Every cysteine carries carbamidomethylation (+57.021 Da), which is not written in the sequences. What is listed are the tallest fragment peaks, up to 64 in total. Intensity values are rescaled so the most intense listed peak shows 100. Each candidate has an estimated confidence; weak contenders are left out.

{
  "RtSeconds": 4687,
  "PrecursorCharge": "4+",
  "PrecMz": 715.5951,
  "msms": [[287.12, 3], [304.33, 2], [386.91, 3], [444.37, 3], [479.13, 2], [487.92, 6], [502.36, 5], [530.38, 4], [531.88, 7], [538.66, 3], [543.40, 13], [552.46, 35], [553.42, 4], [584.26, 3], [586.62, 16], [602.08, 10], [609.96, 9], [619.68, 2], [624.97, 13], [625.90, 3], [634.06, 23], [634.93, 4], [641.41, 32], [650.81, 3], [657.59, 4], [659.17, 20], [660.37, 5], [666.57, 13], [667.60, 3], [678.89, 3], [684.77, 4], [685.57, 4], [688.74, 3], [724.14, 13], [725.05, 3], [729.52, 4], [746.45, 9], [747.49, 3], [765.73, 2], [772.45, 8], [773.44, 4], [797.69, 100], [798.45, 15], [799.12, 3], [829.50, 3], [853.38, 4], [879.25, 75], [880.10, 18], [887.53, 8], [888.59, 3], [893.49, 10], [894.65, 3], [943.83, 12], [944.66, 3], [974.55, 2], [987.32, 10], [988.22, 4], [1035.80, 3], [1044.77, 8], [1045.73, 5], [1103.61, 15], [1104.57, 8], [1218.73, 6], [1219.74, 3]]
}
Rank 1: FRPEEIDSEYFDESSLSVVKPEEK (99%)
Molecular formula: C127H191N29O46 | Calculated mass: 2858.3498 Da | Backbone bonds with an ion: 13 of 23 | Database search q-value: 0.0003 | From protein: Uncharacterized protein (mhp535, Q600C1) | Species: Mesomycoplasma hyopneumoniae | Measured neutral mass: 2858.351 Da | Residues the ladder does not order: F1-R2, P3-E4, S14-V18, V19-K20, P21-K24
Explained peaks: 502.36 (y4+); 729.52 (y6+); 602.08 (y11++); 666.57 (y12++); 724.14 (y13++); 797.69 (y14++); 879.25 (y15++); 586.62 (y15+++); 943.83 (y16++); 987.32 (y17++); 1044.77 (y18++); 304.33 (b2+); 530.38 (b4+); 659.17 (b5+); 772.45 (b6+); 887.53 (b7+); 974.55 (b8+); 1103.61 (b9+); 552.46 (b9++); 634.06 (b10++); 829.50 (b13++); 641.41 (b5-H2O+); 624.97 (b10-H2O++); 773.44 (b6+ M+1); 888.59 (b7+ M+1); 1104.57 (b9+ M+1)

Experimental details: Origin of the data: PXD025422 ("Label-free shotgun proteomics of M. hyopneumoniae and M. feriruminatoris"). The study's record names Mesomycoplasma hyopneumoniae 232 and Mycoplasma feriruminatoris. Protease: trypsin. Spectra were acquired by CID fragmentation; the instrument was LTQ Orbitrap Velos. Fragments were measured at unit resolution, so match them within 0.5 m/z.